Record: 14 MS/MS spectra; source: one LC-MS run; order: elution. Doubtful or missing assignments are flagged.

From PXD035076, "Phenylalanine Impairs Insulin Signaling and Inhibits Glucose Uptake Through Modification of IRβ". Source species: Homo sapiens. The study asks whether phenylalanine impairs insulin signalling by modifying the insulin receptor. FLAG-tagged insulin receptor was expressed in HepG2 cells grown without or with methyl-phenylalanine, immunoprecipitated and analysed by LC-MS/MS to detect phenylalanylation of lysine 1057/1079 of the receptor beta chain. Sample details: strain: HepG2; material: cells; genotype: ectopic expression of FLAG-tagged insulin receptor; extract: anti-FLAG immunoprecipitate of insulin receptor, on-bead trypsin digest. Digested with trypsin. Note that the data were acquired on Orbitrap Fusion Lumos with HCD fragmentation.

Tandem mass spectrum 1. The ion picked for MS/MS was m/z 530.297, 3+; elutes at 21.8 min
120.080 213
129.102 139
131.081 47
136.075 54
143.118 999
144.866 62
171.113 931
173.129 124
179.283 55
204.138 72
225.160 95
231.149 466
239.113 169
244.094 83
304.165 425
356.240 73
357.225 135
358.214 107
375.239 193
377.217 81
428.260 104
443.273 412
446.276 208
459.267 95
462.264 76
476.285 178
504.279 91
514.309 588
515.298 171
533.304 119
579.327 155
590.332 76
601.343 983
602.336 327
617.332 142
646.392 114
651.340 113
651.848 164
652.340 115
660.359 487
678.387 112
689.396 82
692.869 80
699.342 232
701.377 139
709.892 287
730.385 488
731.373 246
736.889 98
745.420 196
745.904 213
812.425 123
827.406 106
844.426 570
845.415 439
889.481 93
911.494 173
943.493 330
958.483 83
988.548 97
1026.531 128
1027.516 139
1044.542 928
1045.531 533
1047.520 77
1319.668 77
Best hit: no reliable match

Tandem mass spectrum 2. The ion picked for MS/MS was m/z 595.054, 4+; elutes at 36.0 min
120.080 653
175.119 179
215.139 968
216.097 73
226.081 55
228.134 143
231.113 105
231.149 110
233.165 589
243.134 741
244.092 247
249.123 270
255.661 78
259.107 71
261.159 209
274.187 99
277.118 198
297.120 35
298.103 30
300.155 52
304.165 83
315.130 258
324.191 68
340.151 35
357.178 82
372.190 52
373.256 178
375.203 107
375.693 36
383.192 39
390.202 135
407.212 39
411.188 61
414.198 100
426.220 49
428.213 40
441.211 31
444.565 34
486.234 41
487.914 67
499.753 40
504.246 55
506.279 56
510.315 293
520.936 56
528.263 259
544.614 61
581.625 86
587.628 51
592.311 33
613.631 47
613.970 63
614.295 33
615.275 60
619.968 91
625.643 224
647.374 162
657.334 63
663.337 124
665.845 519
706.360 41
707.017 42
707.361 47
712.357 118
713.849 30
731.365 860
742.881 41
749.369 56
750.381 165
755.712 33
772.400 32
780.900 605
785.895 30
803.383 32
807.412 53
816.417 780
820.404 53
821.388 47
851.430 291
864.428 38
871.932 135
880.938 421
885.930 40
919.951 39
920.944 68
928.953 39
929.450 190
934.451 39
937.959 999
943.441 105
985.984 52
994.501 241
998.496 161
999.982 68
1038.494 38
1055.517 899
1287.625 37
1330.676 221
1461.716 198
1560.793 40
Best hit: IEFLNEASVMKGFTC[Carbamidomethyl]HHVVR with an M+3 precursor, good, 85% or IEFLNEASVMGKFTC[Carbamidomethyl]HHVVR with an M+3 precursor, speculative, 5%
PTMs: carbamidomethylation on C15; Calculated mass: 2373.1722 Da; Share of listed intensity explained: 33%; Bonds covered: 8 of 19; From protein: Insulin receptor (INSR, P06213)
Matched peaks for the first candidate:
175.119,y1
274.187,y2
373.256,y3
510.315,y4
255.661,y4++
647.374,y5
324.191,y5++
1055.517,y8
528.263,y8++
243.134,b2
390.202,b3
1038.494,y8-NH3
372.190,b3-H2O
215.139,a2
297.120,int NEA-H2O
315.130,int NEA
357.178,int LNE
375.203,int FLN
428.213,int LNEA
504.246,int EFLN
120.080,imm(F)

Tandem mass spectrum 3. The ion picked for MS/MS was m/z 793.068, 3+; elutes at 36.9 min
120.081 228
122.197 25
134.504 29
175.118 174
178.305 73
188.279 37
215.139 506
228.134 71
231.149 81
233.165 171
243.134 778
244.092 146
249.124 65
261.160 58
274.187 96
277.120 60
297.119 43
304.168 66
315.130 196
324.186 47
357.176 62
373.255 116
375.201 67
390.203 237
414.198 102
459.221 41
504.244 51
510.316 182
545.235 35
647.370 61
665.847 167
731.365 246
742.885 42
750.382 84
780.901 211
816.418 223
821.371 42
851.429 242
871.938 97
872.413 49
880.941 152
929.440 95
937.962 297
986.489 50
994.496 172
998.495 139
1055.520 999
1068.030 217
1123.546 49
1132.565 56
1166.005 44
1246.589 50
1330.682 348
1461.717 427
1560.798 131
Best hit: IEFLNEASVMKGFTC[Carbamidomethyl]HHVVR with an M+3 precursor, good, 90%
PTMs: carbamidomethylation on C15; Calculated mass: 2373.1722 Da; Share of listed intensity explained: 52%; Bonds covered: 8 of 19; From protein: Insulin receptor (INSR, P06213)
Matched peaks:
175.118,y1
274.187,y2
373.255,y3
510.316,y4
647.370,y5
324.186,y5++
1055.520,y8
243.134,b2
390.203,b3
986.489,b9-NH3
215.139,a2
228.134,int LN
233.165,int FL-CO
244.092,int NE
249.124,int FT
261.160,int FL
277.120,int EF
297.119,int NEA-H2O
315.130,int NEA
357.176,int LNE
375.201,int FLN
504.244,int EFLN
120.081,imm(F)

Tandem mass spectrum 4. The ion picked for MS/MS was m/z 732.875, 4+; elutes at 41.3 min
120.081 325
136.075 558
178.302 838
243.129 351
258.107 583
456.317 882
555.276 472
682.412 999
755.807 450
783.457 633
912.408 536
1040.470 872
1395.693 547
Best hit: QHFIQEEQILEIDC[Carbamidomethyl]TM[Oxidation]LTPEPVLK with an M+1 precursor, good, 90%
PTMs: carbamidomethylation on C14 and oxidation on M16; Calculated mass: 2926.4456 Da; Share of listed intensity explained: 67%; Bonds covered: 6 of 23; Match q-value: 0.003; From protein: Glycine--tRNA ligase (GARS1, P41250)
Matched peaks:
456.317,y4
682.412,y6
783.457,y7
912.408,b7
1040.470,b8
1395.693,b11
258.107,int QE
120.081,imm(F)

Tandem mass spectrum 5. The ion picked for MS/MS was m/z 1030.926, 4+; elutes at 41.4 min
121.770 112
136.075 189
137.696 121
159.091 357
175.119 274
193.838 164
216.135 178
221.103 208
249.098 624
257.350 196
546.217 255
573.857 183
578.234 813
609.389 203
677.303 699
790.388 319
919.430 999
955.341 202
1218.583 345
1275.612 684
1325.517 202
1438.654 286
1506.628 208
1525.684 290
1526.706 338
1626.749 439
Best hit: QHMENEMAHYAC[Carbamidomethyl]DC[Carbamidomethyl]WDAESKTSYGWIEIVGC[Carbamidomethyl]ADR with an M+1 precursor, good, 85%
PTMs: carbamidomethylation on C12, carbamidomethylation on C14 and carbamidomethylation on C31; Calculated mass: 4118.6750 Da; Share of listed intensity explained: 78%; Bonds covered: 11 of 33; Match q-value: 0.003; From protein: Glycine--tRNA ligase (GARS1, P41250)
Matched peaks:
175.119,y1
578.234,y5
677.303,y6
790.388,y7
919.430,y8
1218.583,y10
1275.612,y11
1438.654,y12
1525.684,y13
1626.749,y14
1506.628,y25++
249.098,b2-NH3
1325.517,b11-NH3
216.135,int SK
136.075,imm(Y)
159.091,imm(W)

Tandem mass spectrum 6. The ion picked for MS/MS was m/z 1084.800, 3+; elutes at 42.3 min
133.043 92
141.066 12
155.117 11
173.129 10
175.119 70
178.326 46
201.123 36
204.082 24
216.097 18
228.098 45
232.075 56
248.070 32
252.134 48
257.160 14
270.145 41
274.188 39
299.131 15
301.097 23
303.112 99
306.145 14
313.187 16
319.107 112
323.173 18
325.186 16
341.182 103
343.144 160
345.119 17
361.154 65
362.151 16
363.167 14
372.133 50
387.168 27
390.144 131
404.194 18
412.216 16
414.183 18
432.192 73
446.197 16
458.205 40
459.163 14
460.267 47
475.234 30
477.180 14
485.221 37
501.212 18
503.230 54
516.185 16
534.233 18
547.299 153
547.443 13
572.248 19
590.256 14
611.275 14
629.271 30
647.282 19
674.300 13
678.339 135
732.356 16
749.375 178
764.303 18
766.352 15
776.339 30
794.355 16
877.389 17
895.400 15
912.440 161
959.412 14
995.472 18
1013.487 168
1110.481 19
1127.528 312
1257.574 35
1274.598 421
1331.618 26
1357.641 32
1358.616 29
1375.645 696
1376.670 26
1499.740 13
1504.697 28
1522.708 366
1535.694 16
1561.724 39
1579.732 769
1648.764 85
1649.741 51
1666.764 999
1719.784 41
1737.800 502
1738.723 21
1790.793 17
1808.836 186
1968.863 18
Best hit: HFYTFTNEHHRETYVEQEQGEN[Deamidated]ANDR, speculative, 25% or HFYTFTN[Deamidated]EHHRETYVEQEQGENANDR, speculative, 5%
Matched peaks for the first candidate:
175.119,y1
404.194,y3
475.234,y4
590.256,y5
1110.481,b17++
387.168,y3-NH3
458.205,y4-NH3
572.248,y5-H2O

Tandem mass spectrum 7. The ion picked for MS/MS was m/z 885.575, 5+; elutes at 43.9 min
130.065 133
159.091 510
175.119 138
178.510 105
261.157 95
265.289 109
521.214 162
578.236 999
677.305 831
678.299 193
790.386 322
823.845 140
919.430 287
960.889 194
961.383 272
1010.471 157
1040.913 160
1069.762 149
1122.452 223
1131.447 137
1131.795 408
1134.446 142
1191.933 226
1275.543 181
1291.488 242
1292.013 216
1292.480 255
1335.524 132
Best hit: FRQHMENEMAHYAC[Carbamidomethyl]DC[Carbamidomethyl]WDAESKTSYGWIEIVGC[Carbamidomethyl]ADR with an M+1 precursor, tentative, 45% or FRQHMEN[Deamidated]EMAHYAC[Carbamidomethyl]DC[Carbamidomethyl]WDAESKTSYGWIEIVGC[Carbamidomethyl]ADR, speculative, 30% or FRQ[Deamidated]HMENEMAHYAC[Carbamidomethyl]DC[Carbamidomethyl]WDAESKTSYGWIEIVGC[Carbamidomethyl]ADR, speculative, 15%
From protein: Glycine--tRNA ligase (GARS1, P41250)
Matched peaks for the first candidate:
175.119,y1
521.214,y4
578.236,y5
677.305,y6
790.386,y7
919.430,y8
960.889,b15++
1040.913,b16++
1291.488,b20++
159.091,imm(W)
961.383,b15++ M+1

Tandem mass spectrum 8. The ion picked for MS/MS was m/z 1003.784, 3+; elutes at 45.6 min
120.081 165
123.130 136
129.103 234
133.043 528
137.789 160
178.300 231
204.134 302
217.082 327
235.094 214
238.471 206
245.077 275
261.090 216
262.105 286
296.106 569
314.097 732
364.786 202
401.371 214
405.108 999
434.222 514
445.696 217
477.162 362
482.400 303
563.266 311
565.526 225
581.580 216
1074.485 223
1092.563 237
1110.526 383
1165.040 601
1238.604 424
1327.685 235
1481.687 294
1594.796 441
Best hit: DEC[Carbamidomethyl]YITEMEMLLNEKGEFTIETEGK, good, 90%
PTMs: carbamidomethylation on C3; Calculated mass: 3008.3341 Da; Share of listed intensity explained: 55%; Bonds covered: 10 of 24; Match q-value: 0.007; From protein: Glycine--tRNA ligase (GARS1, P41250)
Matched peaks:
204.134,y2
434.222,y4
563.266,y5
1110.526,y10
1238.604,y11
1481.687,y13
1594.796,y14
1165.040,y20++
245.077,b2
405.108,b3
129.103,y1-H2O
217.082,a2
261.090,int EM
120.081,imm(F)
133.043,imm(C(cam))

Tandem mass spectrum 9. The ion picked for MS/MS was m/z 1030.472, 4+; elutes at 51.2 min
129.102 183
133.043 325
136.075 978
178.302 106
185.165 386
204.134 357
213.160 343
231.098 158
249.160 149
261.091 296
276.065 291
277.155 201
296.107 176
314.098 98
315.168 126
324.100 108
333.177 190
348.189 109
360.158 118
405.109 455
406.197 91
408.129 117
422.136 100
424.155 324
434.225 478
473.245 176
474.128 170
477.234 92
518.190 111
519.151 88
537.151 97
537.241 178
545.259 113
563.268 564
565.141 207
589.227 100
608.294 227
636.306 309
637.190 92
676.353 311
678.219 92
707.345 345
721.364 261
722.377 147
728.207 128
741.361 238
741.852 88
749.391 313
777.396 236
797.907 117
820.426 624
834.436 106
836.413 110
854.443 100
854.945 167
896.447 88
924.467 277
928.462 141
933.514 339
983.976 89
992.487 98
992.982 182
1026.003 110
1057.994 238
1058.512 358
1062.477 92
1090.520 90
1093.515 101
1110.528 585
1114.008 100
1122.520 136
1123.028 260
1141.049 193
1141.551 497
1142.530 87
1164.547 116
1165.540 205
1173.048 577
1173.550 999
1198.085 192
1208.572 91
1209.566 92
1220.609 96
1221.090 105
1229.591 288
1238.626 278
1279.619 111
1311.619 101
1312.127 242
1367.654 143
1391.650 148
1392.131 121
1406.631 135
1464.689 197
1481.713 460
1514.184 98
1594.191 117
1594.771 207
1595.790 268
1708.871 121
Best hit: LVMEYLAIC[Carbamidomethyl]DEC[Carbamidomethyl]YITEMEM[Oxidation]LLNEKGEFTIETEGK with an M+1 precursor, good, 85% or LVMEYLAIC[Carbamidomethyl]DEC[Carbamidomethyl]YITEM[Oxidation]EMLLNEKGEFTIETEGK with an M+1 precursor, speculative, 10%
PTMs: carbamidomethylation on C9, carbamidomethylation on C12 and oxidation on M19; Calculated mass: 4116.8638 Da; Share of listed intensity explained: 76%; Bonds covered: 25 of 33; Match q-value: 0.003; From protein: Glycine--tRNA ligase (GARS1, P41250)
Matched peaks for the first candidate:
204.134,y2
333.177,y3
434.225,y4
563.268,y5
676.353,y6
777.396,y7
924.467,y8
1110.528,y10
1238.626,y11
1367.654,y12
1481.713,y13
741.361,y13++
797.907,y14++
854.443,y15++
992.487,y17++
1057.994,y18++
1122.520,y19++
1173.048,y20++
1229.591,y21++
213.160,b2
473.245,b4
636.306,b5
749.391,b6
820.426,b7
933.514,b8
1208.572,b10
129.102,y1-H2O
315.168,y3-H2O
545.259,y5-H2O
1093.515,y10-NH3
1220.609,y11-H2O
1464.689,y13-NH3
983.976,y17-NH3++
1026.003,y18-CH4SO++
1090.520,y19-CH4SO++
1114.008,y19-NH3++
1141.049,y20-CH4SO++
1164.547,y20-NH3++
1221.090,y21-NH3++
185.165,a2
231.098,int TE
249.160,int YL-CO
261.091,int ME
276.065,int C[Carbamidomethyl]D
277.155,int YL
296.107,int C[Carbamidomethyl]Y-CO
324.100,int C[Carbamidomethyl]Y
348.189,int YLA
360.158,int VME
405.109,int C[Carbamidomethyl]DE
406.197,int EYL
408.129,int MEM[Oxidation]
424.155,int MEY
477.234,int EYLA
518.190,int IC[Carbamidomethyl]DE
537.241,int MEYL
565.141,int C[Carbamidomethyl]DEC[Carbamidomethyl]
133.043,imm(C(cam))
136.075,imm(Y)
854.945,y15++ M+1
992.982,y17++ M+1
1123.028,y19++ M+1
1141.551,y20-CH4SO++ M+1
1173.550,y20++ M+1
1209.566,b10 M+1

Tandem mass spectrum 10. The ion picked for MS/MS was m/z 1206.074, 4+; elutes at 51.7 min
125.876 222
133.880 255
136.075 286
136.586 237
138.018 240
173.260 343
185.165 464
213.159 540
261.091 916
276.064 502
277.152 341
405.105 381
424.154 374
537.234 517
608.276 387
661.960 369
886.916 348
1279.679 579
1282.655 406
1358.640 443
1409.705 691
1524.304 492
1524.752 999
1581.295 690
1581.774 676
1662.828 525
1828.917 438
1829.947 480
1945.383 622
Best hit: LVMEYLAIC[Carbamidomethyl]DEC[Carbamidomethyl]YITEMEMLLNEKGEFTIETEGKTFQ[Deamidated]LTK, tentative, 40%
Matched peaks:
1282.655,y11
1829.947,y16
1279.679,y22++
1409.705,y24++
1524.752,y26++
1581.295,y27++
1662.828,y28++
213.159,b2
185.165,a2
261.091,int ME
424.154,int MEY
136.075,imm(Y)

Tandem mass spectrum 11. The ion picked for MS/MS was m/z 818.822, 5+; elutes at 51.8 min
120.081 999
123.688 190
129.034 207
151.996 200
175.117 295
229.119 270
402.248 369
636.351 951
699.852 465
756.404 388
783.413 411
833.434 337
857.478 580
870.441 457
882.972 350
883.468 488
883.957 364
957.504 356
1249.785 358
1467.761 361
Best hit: VAEWREEGKAEIIPGVLFIDEVHMLDIESFSFLNR with an M+1 precursor, good, 90%
PTMs: none; Calculated mass: 4088.0717 Da; Share of listed intensity explained: 69%; Bonds covered: 9 of 34; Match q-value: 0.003; From protein: RuvB-like 2 (RUVBL2, Q9Y230)
Matched peaks:
175.117,y1
402.248,y3
636.351,y5
783.413,y6
870.441,y7
699.852,b12++
756.404,b13++
833.434,b15++
882.972,b16++
229.119,int ID
120.081,imm(F)
883.468,b16++ M+1

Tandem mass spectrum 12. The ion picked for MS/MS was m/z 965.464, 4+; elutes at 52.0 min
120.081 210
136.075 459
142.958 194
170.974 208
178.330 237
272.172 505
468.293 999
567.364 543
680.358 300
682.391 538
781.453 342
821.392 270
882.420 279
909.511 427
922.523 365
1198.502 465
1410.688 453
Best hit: LLC[Carbamidomethyl]SGHDVSDGGLVTC[Carbamidomethyl]LLEMAFAGN[Deamidated]C[Carbamidomethyl]GLQVDVPVPR with an M+1 precursor, tentative, 60% or LLC[Carbamidomethyl]SGHDVSDGGLVTC[Carbamidomethyl]LLEMAFAGNC[Carbamidomethyl]GLQVDVPVPR with an M+2 precursor, speculative, 25%
From protein: Phosphoribosylformylglycinamidine synthase (PFAS, O15067)
Matched peaks for the first candidate:
272.172,y2
468.293,y4
567.364,y5
682.391,y6
781.453,y7
909.511,y8
882.420,b8
1198.502,b12
1410.688,b14
120.081,imm(F)

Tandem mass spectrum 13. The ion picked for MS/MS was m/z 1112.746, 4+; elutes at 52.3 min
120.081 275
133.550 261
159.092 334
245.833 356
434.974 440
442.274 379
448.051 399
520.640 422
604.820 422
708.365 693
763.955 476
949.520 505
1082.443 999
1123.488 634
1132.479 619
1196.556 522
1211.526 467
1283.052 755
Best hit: EEGSN[Deamidated]GDREMADAFHLAGFEVWDVTMQDLC[Carbamidomethyl]SGAIGLDTFR, tentative, 40% or EEGSNGDREMADAFHLAGFEVWDVTMQDLC[Carbamidomethyl]SGAIGLDTFR with an M+1 precursor, speculative, 15%
Matched peaks for the first candidate:
708.365,y6
949.520,y9
1196.556,y11
1132.479,b21++
1283.052,b23++
1123.488,b21-H2O++
120.081,imm(F)
159.092,imm(W)

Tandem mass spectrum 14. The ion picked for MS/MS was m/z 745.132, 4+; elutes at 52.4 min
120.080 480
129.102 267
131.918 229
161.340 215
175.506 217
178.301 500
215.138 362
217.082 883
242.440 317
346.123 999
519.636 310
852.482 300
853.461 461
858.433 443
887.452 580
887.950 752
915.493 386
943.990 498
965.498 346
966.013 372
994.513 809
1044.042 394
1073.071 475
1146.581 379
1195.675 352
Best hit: no reliable match